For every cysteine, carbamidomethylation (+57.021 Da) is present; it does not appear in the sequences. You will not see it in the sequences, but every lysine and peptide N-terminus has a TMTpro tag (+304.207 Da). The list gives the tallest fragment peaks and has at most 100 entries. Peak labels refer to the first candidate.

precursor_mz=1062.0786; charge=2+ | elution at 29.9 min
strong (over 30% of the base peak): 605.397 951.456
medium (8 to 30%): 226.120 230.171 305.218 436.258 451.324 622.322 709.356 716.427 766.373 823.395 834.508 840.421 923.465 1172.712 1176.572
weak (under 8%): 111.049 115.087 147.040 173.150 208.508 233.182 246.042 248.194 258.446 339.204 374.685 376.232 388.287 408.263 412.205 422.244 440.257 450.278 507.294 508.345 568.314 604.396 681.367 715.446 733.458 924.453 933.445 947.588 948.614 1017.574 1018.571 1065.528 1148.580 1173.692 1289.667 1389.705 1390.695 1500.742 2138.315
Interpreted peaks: int QP (226.120), whole tag (305.218), int PQL (339.204), a1 (408.263), b1 (436.258), y1 (451.324), b2 (507.294), y2 (508.345), int PQLTQ (568.314), y3 (605.397), b3 (622.322), b4 (709.356), y4-18 (715.446), y4-17 (716.427), y4 (733.458), b5 (766.373), b6 (823.395), y5 (834.508), a7 (923.465), b7-18 (933.445), y6 (947.588), b7 (951.456), a9 (1148.580), y8 (1172.712), b9 (1176.572), b10 (1289.667), b11 (1390.695), b12-18 (1500.742)
Best match: MADSGGQPQLTQPGK
Confidence: confident, 99%
Modified residues: only the fixed ones | Elemental formula: C78[13C]14H153N21[15N]4O29S | Error: +4.2 ppm | Backbone bonds with an ion: 13 of 14 | Protein: Protein NDRG2 (Ndrg2, Q9QYG0) | Position in protein: 288-302 | Organism: Mus musculus | Precursor neutral mass: 2122.143 Da | Order taken from the database: P8-Q9

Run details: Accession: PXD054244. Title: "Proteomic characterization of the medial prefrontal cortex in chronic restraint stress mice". Sample species: Mus musculus. Sample conditions: material: medial prefrontal cortex. Proteolytic enzyme: trypsin. What were the spectra measured on? Orbitrap Fusion Lumos.